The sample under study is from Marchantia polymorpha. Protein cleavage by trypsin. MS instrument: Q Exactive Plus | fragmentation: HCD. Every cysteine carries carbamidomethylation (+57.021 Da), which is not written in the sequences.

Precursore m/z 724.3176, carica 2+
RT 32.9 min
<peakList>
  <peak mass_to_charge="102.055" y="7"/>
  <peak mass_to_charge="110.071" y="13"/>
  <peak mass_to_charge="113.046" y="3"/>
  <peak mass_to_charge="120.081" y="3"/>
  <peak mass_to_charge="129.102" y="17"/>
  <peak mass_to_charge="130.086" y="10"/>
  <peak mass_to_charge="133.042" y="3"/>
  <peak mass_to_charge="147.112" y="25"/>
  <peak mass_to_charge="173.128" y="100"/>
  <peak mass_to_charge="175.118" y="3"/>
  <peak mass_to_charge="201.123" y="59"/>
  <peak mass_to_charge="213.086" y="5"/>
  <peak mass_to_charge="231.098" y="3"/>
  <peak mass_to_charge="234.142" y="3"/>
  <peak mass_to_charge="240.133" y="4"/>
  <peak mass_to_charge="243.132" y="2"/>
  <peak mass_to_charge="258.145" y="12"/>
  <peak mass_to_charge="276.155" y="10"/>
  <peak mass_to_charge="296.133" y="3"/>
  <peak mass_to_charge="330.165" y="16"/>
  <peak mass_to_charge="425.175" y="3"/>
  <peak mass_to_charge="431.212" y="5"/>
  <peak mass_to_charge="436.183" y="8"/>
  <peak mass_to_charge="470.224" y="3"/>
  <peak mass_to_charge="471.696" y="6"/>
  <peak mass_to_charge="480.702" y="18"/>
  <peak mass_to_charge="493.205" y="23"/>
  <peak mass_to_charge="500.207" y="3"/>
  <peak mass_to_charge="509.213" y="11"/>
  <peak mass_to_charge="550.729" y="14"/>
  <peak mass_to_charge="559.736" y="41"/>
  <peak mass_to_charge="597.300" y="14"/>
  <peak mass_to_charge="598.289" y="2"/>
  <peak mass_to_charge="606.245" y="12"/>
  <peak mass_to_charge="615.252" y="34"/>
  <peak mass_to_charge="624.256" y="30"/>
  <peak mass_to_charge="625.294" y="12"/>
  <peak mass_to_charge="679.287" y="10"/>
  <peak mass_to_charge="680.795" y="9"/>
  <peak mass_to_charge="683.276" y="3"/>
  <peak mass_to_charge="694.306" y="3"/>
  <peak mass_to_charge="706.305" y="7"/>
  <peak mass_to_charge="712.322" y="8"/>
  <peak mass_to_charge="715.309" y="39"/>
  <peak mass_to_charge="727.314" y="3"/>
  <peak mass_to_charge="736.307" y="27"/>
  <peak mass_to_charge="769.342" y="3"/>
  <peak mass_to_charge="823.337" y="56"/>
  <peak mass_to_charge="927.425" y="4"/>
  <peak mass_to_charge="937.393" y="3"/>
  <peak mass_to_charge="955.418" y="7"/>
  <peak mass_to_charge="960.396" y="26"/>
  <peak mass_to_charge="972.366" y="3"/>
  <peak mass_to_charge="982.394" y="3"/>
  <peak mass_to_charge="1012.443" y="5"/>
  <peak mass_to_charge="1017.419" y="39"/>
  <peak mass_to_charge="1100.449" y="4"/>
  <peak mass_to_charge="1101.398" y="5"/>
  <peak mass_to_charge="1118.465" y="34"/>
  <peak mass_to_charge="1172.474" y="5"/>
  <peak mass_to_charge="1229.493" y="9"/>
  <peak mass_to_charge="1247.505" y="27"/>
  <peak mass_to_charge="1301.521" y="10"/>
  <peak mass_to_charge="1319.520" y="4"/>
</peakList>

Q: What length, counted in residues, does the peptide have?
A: Residue count: 13.

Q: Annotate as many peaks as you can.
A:
* 102.055 = imm E
* 110.071 = imm H
* 129.102 = y1-H2O
* 130.086 = y1-NH3
* 133.042 = imm C(cam)
* 147.112 = y1
* 173.128 = a2
* 201.123 = b2
* 213.086 = internal-ET-H2O
* 231.098 = internal-ET
* 243.132 = internal-LE
* 258.145 = y2-H2O
* 276.155 = y2
* 296.133 = internal-TGH
* 330.165 = b3
* 425.175 = internal-ETGH
* 431.212 = b4
* 436.183 = y3
* 470.224 = b5-H2O
* 471.696 = y8-H2O++
* 480.702 = y8++
* 493.205 = y4
* 500.207 = y9-H2O++
* 509.213 = y9++
* 550.729 = y10-H2O++
* 559.736 = y10++
* 597.300 = a6
* 615.252 = y11-H2O++
* 624.256 = y11++
* 625.294 = b6
* 679.287 = y5
* 680.795 = y12++
* 694.306 = b7-H2O
* 712.322 = b7
* 715.309 = parent-H2O++
* 736.307 = y6
* 769.342 = b8
* 823.337 = y7
* 927.425 = a9
* 955.418 = b9
* 960.396 = y8
* 1012.443 = b10
* 1017.419 = y9
* 1100.449 = y10-H2O
* 1118.465 = y10
* 1172.474 = b11
* 1229.493 = y11-H2O
* 1247.505 = y11
* 1301.521 = b12

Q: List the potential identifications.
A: SLETGHSGWGCEK (99%)